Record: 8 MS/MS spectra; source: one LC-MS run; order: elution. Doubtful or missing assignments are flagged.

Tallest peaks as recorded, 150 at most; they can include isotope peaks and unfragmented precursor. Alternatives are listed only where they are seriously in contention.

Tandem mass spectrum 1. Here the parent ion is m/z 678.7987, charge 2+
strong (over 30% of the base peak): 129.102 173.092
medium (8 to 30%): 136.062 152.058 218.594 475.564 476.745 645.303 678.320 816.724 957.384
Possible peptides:
#1 KPDDDEEGAINPG | 60%
What each peak is: 173.092 y2+; 957.384 b9+

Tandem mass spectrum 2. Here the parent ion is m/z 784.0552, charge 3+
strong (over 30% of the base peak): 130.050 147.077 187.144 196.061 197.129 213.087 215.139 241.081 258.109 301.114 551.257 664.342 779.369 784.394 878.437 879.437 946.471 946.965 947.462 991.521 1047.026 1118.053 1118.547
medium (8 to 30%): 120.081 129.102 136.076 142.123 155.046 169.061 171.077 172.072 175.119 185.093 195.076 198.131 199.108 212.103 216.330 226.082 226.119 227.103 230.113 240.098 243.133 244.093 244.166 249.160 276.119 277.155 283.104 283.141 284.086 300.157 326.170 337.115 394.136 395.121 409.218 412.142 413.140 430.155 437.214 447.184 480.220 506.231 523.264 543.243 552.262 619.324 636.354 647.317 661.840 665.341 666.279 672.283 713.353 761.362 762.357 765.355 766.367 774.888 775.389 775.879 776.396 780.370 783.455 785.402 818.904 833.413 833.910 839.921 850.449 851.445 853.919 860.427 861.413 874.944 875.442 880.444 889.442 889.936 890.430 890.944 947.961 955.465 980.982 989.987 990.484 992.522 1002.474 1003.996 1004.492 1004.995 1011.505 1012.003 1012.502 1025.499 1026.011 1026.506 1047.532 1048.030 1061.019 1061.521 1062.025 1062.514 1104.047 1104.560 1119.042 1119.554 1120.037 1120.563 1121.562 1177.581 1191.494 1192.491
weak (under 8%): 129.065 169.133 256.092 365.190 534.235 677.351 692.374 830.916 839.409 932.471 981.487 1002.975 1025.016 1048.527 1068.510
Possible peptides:
#1 ITEPEPTDREREPLLN(deam)SAANP | 70%
What each peak is: 946.471 b16++; 197.129 b2-H2O+; 946.965 b16++ isotope; 947.462 b16++ 2nd isotope; 1118.053 b20++; 213.087 y2-NH3+; 1118.547 b20++ isotope; 187.144 a2+; 215.139 b2+; 1119.042 b20++ 2nd isotope; 326.170 b3-H2O+; 1061.521 b19++ isotope; 1004.492 y18++ isotope; 1025.499 b18++; 1061.019 b19++; 1003.996 y18++; 230.113 y2+; 212.103 y2-H2O+; 1119.554 b20++ 3rd isotope; 947.961 b16++ 3rd isotope; 833.413 y15-H2O++; 1062.025 b19++ 2nd isotope; 833.910 y15-H2O++ isotope; 989.987 b17++; 1004.995 y18++ 2nd isotope; 283.141 y3-H2O+; 647.317 y12-H2O++; 775.879 b13++; 955.465 y17++; 990.484 b17++ isotope; 980.982 b17-H2O++; 198.131 b2-H2O+ isotope; 981.487 b17-H2O++ isotope; 1068.510 y19++

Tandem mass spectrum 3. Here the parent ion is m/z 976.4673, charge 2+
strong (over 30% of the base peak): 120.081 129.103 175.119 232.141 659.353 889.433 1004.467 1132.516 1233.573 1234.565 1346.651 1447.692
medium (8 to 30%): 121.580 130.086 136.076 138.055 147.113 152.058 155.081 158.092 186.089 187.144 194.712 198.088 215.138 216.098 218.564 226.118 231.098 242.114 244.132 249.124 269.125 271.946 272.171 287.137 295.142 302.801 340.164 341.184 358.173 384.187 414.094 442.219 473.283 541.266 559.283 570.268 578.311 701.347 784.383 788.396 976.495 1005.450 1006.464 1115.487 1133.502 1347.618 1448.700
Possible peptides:
#1 AAGGTFTLTQDTEGEQLGR | 99%
Bonds covered: 12 of 18
What each peak is: 1233.573 y11+; 659.353 y6+; 889.433 y8+; 1447.692 y13+; 175.119 y1+; 1346.651 y12+; 1132.516 y10+; 232.141 y2+; 120.081 F immonium; 1004.467 y9+; 473.283 y4+; 1448.700 y13+ isotope; 249.124 int. TF; 340.164 b5-H2O+; 198.088 int. GGT-H2O; 788.396 y7+; 358.173 b5+; 186.089 int. AGG; 1115.487 y10-NH3+; 216.098 int. GGT; 215.138 int. TL; 187.144 int. TL-CO; 231.098 int. TE; 158.092 y1-NH3+; 287.137 int. AGGT

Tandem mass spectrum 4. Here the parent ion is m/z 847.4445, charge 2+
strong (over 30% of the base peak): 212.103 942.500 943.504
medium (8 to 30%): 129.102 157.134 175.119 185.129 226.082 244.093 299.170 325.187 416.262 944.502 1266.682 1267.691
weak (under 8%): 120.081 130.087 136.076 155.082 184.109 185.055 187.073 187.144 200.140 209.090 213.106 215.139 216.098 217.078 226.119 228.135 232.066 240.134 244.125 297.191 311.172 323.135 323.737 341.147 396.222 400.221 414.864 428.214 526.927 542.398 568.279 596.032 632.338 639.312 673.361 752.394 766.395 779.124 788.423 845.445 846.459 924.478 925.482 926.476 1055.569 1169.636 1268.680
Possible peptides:
#1 ALNEPNIPGGVSEAGLR | 99%
Bonds covered: 11 of 16
What each peak is: 942.500 y10+; 943.504 y10+ isotope; 212.103 int. PN; 1266.682 y13+; 1267.691 y13+ isotope; 157.134 a2+; 325.187 int. PNI; 299.170 b3+; 244.093 int. NE; 226.082 int. NE-H2O; 175.119 y1+; 185.129 b2+; 416.262 y4+; 944.502 y10+ 2nd isotope; 845.445 y9+; 228.135 int. LN; 323.135 int. NEP-H2O; 216.098 int. NE-CO; 925.482 y10-NH3+; 428.214 b4+; 341.147 int. NEP; 632.338 y6+; 200.140 int. LN-CO; 788.423 y8+; 1169.636 y12+; 311.172 int. PGGV; 155.082 int. PG; 752.394 b7+; 924.478 y10-H2O+; 639.312 b6+; 184.109 int. PN-CO; 400.221 a4+; 213.106 int. PN isotope

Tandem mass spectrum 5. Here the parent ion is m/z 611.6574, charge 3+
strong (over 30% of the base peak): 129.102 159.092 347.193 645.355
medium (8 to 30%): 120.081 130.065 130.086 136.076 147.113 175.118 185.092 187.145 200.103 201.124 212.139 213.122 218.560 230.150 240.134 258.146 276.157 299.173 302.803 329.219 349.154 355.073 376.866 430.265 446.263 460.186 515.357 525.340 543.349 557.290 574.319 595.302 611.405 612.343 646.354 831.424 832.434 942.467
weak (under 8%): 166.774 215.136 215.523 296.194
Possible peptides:
#1 TKNSIPTMQWAQVAEK isolated at M+1 | 90%
Bonds covered: 7 of 15
What each peak is: 129.102 y1-H2O+; 159.092 W immonium; 347.193 y3+; 645.355 y6+; 147.113 y1+; 230.150 b2+; 200.103 int. AQ; 258.146 y2-H2O+; 276.157 y2+; 446.263 y4+; 942.467 y8-NH3+; 557.290 y5-NH3+; 646.354 y6+ isotope; 299.173 int. AQV; 130.086 y1-NH3+; 201.124 int. SI; 574.319 y5+; 213.122 b2-NH3+; 212.139 b2-H2O+

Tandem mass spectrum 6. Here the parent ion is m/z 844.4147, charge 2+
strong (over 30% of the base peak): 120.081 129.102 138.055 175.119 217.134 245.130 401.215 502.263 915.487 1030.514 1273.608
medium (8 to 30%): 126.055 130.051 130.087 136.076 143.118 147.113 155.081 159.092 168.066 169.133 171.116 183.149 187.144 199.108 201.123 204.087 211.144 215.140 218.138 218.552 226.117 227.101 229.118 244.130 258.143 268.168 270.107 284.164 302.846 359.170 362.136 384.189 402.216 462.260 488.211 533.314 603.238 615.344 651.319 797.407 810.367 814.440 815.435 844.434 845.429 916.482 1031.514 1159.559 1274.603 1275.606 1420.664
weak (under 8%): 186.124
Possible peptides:
#1 GLPFNEDTAQLTPER | 99%
Bonds covered: 11 of 14
What each peak is: 401.215 y3+; 120.081 F immonium; 175.119 y1+; 1273.608 y11+; 915.487 y8+; 502.263 y4+; 1030.514 y9+; 814.440 y7+; 143.118 a2+; 615.344 y5+; 1159.559 y10+; 359.170 int. PFN; 1274.603 y11+ isotope; 402.216 y3+ isotope; 1031.514 y9+ isotope; 1420.664 y12+; 603.238 int. PFNED; 797.407 y7-NH3+; 488.211 int. PFNE; 384.189 y3-NH3+; 268.168 b3+; 1275.606 y11+ 2nd isotope; 171.116 b2+

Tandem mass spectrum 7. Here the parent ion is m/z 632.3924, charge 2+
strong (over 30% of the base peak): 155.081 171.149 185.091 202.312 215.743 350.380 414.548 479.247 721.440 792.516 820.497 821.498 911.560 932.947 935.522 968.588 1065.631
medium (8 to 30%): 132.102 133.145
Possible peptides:
#1 VVPGPTRLVVNL | 90%
Bonds covered: 5 of 11
What each peak is: 171.149 a2+; 968.588 y9+; 1065.631 y10+; 911.560 y8+; 155.081 int. PG; 820.497 b8+; 821.498 b8+ isotope; 132.102 y1+

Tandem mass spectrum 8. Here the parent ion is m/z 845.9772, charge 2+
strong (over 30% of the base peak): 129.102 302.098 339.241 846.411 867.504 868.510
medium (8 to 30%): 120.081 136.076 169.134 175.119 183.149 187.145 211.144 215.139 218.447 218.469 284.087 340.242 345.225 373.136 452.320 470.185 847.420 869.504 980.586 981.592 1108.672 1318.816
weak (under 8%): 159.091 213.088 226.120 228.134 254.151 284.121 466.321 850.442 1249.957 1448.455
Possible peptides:
#1 (fo)-DTGAPIKIPVGPATLGR | 80%
#2 DT(fo)GAPIKIPVGPATLGR | 5%
Too few site-determining ions to place the modification firmly.
What each peak is (top candidate): 867.504 y9+; 868.510 y9+ isotope; 339.241 int. PIK; 302.098 b3+; 183.149 int. PI-CO; 373.136 b4+; 175.119 y1+; 980.586 y10+; 284.087 b3-H2O+; 345.225 y3+; 211.144 int. PI; 470.185 b5+; 452.320 int. PIKI; 1318.816 y13+; 1108.672 y11+; 215.139 int. TL; 340.242 int. PIK isotope; 187.145 int. TL-CO; 981.592 y10+ isotope; 226.120 int. GAP; 254.151 int. PVG

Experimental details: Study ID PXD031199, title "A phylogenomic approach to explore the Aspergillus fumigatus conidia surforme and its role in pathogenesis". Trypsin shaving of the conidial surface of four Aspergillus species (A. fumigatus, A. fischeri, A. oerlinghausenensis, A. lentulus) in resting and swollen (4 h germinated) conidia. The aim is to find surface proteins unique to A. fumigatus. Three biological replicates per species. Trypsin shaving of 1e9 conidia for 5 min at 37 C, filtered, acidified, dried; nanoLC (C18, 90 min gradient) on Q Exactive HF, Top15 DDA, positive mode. Sample conditions: material: conidial surface peptides (trypsin shaving); medium: potato dextrose agar. The digesting enzyme was trypsin. Measurements were performed with Q Exactive HF as the instrument.